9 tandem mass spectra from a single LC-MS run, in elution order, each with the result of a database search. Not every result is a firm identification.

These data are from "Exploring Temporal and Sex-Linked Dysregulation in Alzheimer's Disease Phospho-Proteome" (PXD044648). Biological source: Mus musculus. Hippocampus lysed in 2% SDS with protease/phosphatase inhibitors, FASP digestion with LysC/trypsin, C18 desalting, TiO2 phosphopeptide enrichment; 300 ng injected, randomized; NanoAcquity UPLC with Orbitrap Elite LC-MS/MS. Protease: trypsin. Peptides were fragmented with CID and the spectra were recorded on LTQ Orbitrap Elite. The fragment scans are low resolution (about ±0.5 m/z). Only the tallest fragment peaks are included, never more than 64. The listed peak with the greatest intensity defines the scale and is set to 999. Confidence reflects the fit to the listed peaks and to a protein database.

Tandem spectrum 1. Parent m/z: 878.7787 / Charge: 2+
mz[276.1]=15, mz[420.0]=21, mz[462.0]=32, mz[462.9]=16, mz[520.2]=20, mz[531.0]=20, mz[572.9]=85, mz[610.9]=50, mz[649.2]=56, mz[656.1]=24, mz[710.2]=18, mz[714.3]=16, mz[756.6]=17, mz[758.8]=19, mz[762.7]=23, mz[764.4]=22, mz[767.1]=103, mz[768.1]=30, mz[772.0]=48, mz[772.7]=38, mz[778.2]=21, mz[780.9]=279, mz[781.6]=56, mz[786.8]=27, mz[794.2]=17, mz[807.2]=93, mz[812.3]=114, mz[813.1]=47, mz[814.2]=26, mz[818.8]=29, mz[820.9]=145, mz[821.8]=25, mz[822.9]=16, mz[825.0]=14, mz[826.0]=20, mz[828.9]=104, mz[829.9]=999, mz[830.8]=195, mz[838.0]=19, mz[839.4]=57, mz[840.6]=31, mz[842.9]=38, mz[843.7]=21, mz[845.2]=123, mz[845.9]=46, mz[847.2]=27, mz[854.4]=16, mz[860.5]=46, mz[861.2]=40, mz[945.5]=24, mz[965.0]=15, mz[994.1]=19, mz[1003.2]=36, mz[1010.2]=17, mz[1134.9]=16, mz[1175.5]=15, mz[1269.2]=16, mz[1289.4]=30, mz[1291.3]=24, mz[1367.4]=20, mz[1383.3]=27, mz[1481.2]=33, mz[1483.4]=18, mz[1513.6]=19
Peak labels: 276.1 is y2, 520.2 is y4, 649.2 is y5, 778.2 is y6, 1289.4 is y10, 812.3 is b8, 847.2 is y7-H3PO4, 772.7 is y13-H3PO4^2, 714.3 is b8-H3PO4, 1010.2 is b10-H3PO4, 1383.3 is b13-H3PO4, 656.1 is a7, 829.9 is precursor-H3PO4^2, 813.1 is b8+i
Putative peptide: GGGS(+79.97)ESEQS(+79.97)EEEDEK, 90%; GGGSES(+79.97)EQS(+79.97)EEEDEK, 10%
Too few site-determining ions to place the modification firmly.

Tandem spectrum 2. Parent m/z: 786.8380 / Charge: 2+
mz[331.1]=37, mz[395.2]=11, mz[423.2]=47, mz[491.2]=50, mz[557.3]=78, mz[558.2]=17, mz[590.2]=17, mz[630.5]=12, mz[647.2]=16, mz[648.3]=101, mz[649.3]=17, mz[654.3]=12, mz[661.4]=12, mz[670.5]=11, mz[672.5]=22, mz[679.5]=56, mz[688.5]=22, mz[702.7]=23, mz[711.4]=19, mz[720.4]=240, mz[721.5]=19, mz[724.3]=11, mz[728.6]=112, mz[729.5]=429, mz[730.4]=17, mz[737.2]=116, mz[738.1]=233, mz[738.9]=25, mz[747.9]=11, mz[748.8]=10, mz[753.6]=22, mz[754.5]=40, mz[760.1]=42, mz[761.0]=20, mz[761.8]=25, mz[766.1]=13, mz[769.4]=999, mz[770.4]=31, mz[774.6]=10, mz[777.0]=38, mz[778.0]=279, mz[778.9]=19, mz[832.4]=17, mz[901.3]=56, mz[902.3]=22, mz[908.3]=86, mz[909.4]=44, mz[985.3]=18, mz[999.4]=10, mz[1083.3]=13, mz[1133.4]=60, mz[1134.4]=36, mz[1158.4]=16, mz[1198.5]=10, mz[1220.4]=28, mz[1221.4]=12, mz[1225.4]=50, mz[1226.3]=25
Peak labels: 331.1 is y3, 557.3 is y5, 724.3 is y6, 908.3 is y8, 1133.4 is y10, 1220.4 is y11, 679.5 is y12^2, 423.2 is b4-NH3, 648.3 is b6-NH3, 1225.4 is b11-NH3, 738.1 is precursor-H3PO4^2, 778.0 is precursor-H2O^2, 558.2 is y5+i, 649.3 is b6-NH3+i, 909.4 is y8+i, 1134.4 is y10+i, 1221.4 is y11+i, 1226.3 is b11-NH3+i
Putative peptide: QSHSPQPSS(+79.97)PEPSK, 98%

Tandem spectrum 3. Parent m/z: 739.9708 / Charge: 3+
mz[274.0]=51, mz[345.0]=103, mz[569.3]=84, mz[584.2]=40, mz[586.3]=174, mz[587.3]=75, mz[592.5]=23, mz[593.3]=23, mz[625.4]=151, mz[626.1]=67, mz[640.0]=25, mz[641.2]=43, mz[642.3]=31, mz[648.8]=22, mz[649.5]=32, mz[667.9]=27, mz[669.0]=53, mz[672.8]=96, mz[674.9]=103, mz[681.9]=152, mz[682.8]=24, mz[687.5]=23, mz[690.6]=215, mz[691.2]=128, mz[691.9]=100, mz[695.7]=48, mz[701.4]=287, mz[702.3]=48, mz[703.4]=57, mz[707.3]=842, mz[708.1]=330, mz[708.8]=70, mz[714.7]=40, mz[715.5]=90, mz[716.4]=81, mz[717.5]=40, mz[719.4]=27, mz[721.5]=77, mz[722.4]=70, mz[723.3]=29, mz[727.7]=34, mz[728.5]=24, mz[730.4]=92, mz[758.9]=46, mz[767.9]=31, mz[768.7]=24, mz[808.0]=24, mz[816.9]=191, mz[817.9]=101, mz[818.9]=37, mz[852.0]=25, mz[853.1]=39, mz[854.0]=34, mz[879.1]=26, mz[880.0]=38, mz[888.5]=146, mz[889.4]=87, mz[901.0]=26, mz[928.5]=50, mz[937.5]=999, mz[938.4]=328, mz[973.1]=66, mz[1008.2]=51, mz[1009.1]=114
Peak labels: 586.3 is y6, 715.5 is y7, 937.5 is y18^2, 973.1 is y19^2, 672.8 is y20^3, 274.0 is b3, 345.0 is b4, 816.9 is b16^2, 888.5 is y18-H3PO4^2, 703.4 is b15-H3PO4^2, 767.9 is b16-H3PO4^2, 852.0 is b18-H3PO4^2, 707.3 is precursor-H3PO4^3, 587.3 is y6+i
Putative peptide: SDAAPAASDS(+79.97)KPSS(+79.97)AEPAPSSK, 35%; SDAAPAASDS(+79.97)KPS(+79.97)SAEPAPSSK, 25%; SDAAPAASDSKPS(+79.97)S(+79.97)AEPAPSSK, 15%; SDAAPAAS(+79.97)DS(+79.97)KPSSAEPAPSSK, 5%
Too few site-determining ions to place the modification firmly.

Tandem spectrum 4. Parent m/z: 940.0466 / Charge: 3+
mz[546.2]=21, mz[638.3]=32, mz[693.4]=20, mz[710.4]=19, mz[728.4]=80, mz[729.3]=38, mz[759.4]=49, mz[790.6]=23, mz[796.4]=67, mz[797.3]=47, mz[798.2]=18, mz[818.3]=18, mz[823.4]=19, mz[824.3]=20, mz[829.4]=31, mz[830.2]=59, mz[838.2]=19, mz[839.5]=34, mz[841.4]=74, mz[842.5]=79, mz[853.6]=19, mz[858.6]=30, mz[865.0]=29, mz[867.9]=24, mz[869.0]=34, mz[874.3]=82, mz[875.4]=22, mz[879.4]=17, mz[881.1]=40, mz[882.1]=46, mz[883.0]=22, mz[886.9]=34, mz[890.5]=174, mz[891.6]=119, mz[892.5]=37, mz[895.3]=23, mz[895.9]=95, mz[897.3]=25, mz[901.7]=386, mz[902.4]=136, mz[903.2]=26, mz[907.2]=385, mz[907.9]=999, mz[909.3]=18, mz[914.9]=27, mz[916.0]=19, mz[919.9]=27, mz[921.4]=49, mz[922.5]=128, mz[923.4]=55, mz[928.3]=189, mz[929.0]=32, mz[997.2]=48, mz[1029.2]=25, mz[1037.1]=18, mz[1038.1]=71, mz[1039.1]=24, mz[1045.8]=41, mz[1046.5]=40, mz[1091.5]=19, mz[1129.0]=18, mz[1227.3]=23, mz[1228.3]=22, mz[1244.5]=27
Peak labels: 728.4 is y6, 796.4 is y14^2, 1038.1 is y18^2, 901.7 is y24^3, 841.4 is b8, 895.9 is y24-H2O^3, 997.2 is b19-H3PO4^2, 928.3 is a9, 907.2 is precursor-H3PO4^3, 729.3 is y6+i
Putative peptide: DTDSTGS(+79.97)PDRDGMQPSPHEPPYHSK, 40%; DTDS(+79.97)TGSPDRDGMQPSPHEPPYHSK, 25%; DT(+79.97)DSTGSPDRDGMQPSPHEPPYHSK, 10%; DTDST(+79.97)GSPDRDGMQPSPHEPPYHSK, 10%
Too few site-determining ions to place the modification firmly.

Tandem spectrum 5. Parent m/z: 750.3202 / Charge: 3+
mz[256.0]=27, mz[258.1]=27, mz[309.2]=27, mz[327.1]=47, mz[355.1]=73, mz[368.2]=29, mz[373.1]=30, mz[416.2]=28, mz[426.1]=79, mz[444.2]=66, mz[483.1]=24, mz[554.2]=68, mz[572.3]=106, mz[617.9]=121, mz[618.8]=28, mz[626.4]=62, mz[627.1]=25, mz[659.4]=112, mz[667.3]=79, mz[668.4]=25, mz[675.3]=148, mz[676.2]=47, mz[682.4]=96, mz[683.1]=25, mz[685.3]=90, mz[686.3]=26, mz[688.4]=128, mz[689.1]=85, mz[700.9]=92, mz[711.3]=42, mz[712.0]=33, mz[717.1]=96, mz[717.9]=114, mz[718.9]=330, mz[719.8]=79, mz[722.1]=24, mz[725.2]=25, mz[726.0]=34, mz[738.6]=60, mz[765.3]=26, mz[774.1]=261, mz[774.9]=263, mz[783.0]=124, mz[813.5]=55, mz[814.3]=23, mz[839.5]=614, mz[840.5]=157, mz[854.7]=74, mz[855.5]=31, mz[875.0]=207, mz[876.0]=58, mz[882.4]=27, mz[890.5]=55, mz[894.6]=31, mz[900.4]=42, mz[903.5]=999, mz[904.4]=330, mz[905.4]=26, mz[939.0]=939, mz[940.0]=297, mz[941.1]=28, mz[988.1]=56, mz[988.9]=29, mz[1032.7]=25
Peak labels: 617.9 is y11^2, 675.3 is y12^2, 718.9 is y13^2, 783.0 is y14^2, 839.5 is y15^2, 875.0 is y16^2, 903.5 is y17^2, 939.0 is y18^2, 659.4 is y19^3, 688.4 is y20^3, 373.1 is b4, 444.2 is b5, 572.3 is b7, 813.5 is b9, 900.4 is b10, 882.4 is b10-H2O, 685.3 is b8 or b15^2, 774.1 is y14-H2O^2 or y14-NH3^2, 717.9 is precursor-H3PO4^3, 814.3 is b9+i
Putative peptide: ADSVAGAIQSDPAEGS(+79.97)QESHGR, 50%; ADSVAGAIQSDPAEGSQES(+79.97)HGR, 35%
Too few site-determining ions to place the modification firmly.

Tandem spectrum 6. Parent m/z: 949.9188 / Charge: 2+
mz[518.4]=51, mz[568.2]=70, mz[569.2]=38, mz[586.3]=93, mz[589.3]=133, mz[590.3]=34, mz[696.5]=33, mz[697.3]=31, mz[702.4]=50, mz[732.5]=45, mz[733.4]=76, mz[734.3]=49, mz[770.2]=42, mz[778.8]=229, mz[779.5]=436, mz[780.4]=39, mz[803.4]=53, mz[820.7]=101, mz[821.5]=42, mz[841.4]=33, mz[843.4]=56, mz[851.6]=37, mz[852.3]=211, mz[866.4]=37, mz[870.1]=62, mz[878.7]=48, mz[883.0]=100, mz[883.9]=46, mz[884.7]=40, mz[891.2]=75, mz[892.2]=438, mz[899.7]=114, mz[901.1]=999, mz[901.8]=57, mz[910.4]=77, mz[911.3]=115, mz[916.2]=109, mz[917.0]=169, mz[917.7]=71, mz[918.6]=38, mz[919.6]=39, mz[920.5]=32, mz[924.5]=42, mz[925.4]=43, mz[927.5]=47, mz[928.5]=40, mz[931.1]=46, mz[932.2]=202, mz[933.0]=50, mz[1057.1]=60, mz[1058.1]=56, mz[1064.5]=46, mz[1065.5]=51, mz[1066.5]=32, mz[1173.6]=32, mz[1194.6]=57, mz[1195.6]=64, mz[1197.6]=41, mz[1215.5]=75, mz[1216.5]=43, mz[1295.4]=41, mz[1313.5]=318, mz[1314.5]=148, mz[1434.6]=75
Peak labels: 927.5 is y8, 1313.5 is y12, 586.3 is b5, 916.2 is y9-H3PO4, 1215.5 is y12-H3PO4, 1295.4 is y12-H2O, 779.5 is y15-H3PO4^2, 568.2 is b5-H2O, 901.1 is precursor-H3PO4^2, 1314.5 is y12+i
Putative peptide: WGQTLPTTSS(+79.97)TDEGNPK, 40%; WGQTLPTTSST(+79.97)DEGNPK, 30%; WGQTLPTTS(+79.97)STDEGNPK, 10%
Too few site-determining ions to place the modification firmly.

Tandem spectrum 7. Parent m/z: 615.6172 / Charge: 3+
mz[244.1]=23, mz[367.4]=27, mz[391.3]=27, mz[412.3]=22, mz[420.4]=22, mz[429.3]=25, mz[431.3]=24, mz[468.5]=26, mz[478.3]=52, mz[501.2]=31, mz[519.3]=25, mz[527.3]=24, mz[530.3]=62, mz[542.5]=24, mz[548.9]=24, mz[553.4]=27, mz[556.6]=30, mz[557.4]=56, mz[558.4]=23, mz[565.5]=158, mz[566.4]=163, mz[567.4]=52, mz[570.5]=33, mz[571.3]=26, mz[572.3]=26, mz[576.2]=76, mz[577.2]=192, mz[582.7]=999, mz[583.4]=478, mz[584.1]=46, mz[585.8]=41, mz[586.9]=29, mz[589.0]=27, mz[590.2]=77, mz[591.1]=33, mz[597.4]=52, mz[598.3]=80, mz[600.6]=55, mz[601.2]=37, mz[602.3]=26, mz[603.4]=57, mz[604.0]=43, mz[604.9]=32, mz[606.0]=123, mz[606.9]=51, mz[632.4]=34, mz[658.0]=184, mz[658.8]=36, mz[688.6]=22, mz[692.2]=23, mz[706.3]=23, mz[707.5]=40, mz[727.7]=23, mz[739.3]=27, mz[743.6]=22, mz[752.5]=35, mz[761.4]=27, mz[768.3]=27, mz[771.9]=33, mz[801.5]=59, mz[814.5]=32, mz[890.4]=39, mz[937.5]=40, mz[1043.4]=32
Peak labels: 244.1 is y2, 391.3 is y3, 519.3 is y4, 632.4 is y5, 890.4 is y7, 527.3 is b5-H3PO4, 429.3 is b8-H3PO4^2, 598.3 is b10-H2O^2, 582.7 is precursor-H3PO4^3
Putative peptide: S(+79.97)RSVDKSDEELQFPK, 75%; SRS(+79.97)VDKSDEELQFPK, 15%; SRSVDKS(+79.97)DEELQFPK, 10%
Too few site-determining ions to place the modification firmly.

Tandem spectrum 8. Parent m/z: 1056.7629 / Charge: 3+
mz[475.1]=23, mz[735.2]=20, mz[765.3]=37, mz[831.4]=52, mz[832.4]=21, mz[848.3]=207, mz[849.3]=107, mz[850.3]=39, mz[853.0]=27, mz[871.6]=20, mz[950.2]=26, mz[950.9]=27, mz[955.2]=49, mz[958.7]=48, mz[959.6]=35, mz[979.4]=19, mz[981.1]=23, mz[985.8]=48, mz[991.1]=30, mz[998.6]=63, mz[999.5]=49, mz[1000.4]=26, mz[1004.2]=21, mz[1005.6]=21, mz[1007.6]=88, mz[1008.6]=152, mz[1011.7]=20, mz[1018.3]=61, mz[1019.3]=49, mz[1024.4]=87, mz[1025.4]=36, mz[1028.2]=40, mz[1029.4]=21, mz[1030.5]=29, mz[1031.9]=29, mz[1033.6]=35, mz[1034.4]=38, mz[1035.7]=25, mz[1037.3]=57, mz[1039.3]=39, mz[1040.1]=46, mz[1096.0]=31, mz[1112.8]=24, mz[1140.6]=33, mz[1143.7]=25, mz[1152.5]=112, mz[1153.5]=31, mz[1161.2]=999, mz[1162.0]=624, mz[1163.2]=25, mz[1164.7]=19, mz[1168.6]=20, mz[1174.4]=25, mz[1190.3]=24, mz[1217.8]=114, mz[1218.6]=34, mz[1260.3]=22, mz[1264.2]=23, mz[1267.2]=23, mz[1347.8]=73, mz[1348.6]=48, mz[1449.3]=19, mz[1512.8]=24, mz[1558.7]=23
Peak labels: 765.3 is y6, 979.4 is y8, 1161.2 is y20^2, 1217.8 is y21^2, 1347.8 is y23^2, 475.1 is b4, 735.2 is b6, 848.3 is b7, 1024.4 is precursor-H3PO4^3, 849.3 is b7+i
Putative peptide: NC(+57.02)EAPYIPEVSS(+79.97)PTDTSNFDVDDDC(+57.02)LK, 65%; NC(+57.02)EAPYIPEVSSPTDTS(+79.97)NFDVDDDC(+57.02)LK, 10%; NC(+57.02)EAPYIPEVS(+79.97)SPTDTSNFDVDDDC(+57.02)LK, 5%
Too few site-determining ions to place the modification firmly.

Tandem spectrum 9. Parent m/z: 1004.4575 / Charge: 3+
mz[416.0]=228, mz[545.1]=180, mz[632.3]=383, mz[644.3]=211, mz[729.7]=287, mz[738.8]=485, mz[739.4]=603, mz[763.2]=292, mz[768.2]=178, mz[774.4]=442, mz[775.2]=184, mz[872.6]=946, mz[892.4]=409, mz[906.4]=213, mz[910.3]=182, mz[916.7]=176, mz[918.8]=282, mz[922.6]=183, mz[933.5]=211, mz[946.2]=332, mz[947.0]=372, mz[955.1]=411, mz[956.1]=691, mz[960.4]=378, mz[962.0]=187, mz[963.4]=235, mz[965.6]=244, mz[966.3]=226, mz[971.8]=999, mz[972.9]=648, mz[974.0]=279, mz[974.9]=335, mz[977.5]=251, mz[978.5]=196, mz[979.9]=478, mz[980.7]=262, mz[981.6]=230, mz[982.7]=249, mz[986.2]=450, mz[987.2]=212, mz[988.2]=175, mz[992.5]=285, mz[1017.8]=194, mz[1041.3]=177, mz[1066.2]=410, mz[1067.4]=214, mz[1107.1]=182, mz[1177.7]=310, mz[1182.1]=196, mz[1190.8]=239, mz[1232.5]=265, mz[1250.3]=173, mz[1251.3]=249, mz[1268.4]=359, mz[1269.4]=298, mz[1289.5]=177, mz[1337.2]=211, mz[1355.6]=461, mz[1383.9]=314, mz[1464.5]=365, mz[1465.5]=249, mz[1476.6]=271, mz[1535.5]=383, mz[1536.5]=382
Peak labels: 632.3 is y6, 763.2 is y7, 892.4 is y8, 1476.6 is y14, 738.8 is y14^2, 774.4 is y15^2, 872.6 is y17^2, 1177.7 is y23^2, 1268.4 is b13, 1464.5 is b15, 1535.5 is b16, 916.7 is b19^2, 1190.8 is b24^2, 1355.6 is b27^2, 1383.9 is b28^2, 1232.5 is y12-H2O, 1289.5 is b26-H2O^2, 545.1 is b6 or y5, 768.2 is b16^2 or b17-H3PO4^2, 1250.3 is b13-H2O or y12, 971.8 is precursor-H3PO4^3, 1269.4 is b13+i, 1465.5 is b15+i, 1536.5 is b16+i
Putative peptide: AEAESGLGS(+79.97)PTSTPVAPEALSSEMSELGAR, 80%